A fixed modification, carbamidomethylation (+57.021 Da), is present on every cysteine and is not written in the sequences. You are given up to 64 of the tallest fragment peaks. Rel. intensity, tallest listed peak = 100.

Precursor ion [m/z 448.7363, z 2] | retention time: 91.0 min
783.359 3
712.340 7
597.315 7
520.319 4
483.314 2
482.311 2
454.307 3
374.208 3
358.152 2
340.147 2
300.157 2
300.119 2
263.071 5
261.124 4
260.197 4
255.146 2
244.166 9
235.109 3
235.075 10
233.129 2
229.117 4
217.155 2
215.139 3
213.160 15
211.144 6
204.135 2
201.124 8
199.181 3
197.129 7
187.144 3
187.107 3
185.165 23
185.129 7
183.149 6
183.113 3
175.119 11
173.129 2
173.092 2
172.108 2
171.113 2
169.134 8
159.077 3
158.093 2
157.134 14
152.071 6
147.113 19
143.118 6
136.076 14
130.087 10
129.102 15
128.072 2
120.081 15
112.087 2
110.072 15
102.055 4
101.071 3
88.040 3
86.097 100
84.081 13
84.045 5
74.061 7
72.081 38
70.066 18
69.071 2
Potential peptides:
1. LADFGFAR (possible, 40%)
2. IADFGFAR (possible, 40%)
3. another sequence or form (unlikely, 20%)
Measured neutral mass: 895.458 Da
Assigned peaks (first sequence): {"86.097": "imm. L/I", "120.081": "imm. F", "157.134": "a(2)", "175.119": "y(1)", "185.129": "b(2)", "597.315": "y(5)", "712.340": "y(6)", "88.040": "imm. D", "300.157": "b(3)", "158.093": "y(1)-NH3", "112.087": "imm. R-NH3"}

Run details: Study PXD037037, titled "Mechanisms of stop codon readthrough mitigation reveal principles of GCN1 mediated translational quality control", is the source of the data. The study's record names Caenorhabditis elegans and Homo sapiens. The proteins underwent trypsin digestion. The instrument was Q Exactive HF, and the fragmentation method was HCD.